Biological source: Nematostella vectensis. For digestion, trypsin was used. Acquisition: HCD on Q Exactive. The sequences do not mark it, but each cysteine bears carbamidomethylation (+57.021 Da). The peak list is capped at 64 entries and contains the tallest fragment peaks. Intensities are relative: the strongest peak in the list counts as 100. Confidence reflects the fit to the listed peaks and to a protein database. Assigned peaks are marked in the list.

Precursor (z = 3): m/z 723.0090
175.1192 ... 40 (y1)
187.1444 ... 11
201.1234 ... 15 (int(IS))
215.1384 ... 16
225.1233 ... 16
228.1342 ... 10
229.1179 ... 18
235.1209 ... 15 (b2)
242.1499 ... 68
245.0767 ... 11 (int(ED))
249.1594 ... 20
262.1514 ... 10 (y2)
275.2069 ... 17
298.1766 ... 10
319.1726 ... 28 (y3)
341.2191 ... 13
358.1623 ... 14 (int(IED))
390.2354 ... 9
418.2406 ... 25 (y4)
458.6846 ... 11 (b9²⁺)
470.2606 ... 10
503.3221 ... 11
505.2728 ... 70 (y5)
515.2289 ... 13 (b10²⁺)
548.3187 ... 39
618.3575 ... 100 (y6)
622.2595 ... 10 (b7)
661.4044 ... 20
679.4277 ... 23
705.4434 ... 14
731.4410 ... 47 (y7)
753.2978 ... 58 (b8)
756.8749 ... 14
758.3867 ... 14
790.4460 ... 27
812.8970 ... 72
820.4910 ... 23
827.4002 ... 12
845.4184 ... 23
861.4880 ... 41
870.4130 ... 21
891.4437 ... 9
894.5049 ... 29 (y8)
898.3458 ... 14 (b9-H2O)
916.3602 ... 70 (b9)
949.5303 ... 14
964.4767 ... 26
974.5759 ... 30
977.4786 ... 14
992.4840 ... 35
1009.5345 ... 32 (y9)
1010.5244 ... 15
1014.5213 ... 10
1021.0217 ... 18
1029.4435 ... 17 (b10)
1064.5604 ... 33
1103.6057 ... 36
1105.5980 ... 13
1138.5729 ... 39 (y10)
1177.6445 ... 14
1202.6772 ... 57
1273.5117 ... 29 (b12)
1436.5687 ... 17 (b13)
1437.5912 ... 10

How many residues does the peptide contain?
Peptide length = 20 residues.

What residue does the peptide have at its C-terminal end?
Arginine [R].

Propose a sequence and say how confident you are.
HPASDGGMYIEDYIISVGSR (prob. 0.99)

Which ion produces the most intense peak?
m/z 618.3575, ion y6, the last 6 residues (ISVGSR), charge 1+.

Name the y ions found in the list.
y1, y2, y3, y4, y5, y6, y7, y8, y9 and y10.

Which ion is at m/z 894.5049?
The ion observed at m/z 894.5049 is y8. It represents the last 8 residues (YIISVGSR), charge 1+.

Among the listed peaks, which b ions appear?
b2, b7, b8, b9, b10, b12 and b13.